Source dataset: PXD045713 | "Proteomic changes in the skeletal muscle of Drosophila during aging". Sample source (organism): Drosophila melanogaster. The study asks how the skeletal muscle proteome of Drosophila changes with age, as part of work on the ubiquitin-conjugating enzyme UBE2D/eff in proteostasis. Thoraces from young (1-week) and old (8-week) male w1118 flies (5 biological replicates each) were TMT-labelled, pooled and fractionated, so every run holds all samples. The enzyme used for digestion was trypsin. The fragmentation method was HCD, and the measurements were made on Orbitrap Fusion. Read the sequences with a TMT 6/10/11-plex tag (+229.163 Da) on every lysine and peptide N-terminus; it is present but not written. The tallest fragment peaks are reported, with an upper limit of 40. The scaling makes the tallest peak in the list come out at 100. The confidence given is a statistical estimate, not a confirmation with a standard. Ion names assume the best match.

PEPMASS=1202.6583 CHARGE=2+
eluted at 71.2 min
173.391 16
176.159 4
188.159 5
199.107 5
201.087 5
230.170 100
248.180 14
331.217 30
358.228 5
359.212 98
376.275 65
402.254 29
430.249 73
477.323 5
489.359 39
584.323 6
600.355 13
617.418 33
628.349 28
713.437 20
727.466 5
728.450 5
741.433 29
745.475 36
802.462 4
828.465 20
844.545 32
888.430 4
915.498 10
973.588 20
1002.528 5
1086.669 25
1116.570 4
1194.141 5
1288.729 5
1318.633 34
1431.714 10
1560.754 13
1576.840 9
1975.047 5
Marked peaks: whole tag at 230.170; b1 at 359.212; b2 at 430.249; y1 at 376.275; y2 at 489.359; y4 at 745.475; b11 at 1318.633; y3 at 617.418; y5 at 844.545; a1 at 331.217; b5 at 741.433; a2 at 402.254; b4 at 628.349; y7 at 1086.669; b6 at 828.465; y6 at 973.588; a5 at 713.437; b13 at 1560.754; a4 at 600.355; b12 at 1431.714; b7 at 915.498; y12 at 1576.840; y4-H2O at 727.466; y9 at 1288.729; y16 at 1975.047; y4-NH3 at 728.450; b8 at 1002.528; p-NH3++ at 1194.141; int. PT at 199.107; b9 at 1116.570
Interpretation: EAPTLSSSNSDLEVQQLK
ID confidence: 0.99
Modifications: only the fixed ones | Chemical formula: C97[13C]8H176N24[15N]2O37 | Theoretical neutral mass: 2403.2899 Da | Mass error: +5.1 ppm | Cleavages seen: 15 of 17 | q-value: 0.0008 | Observed mass: 2403.302 Da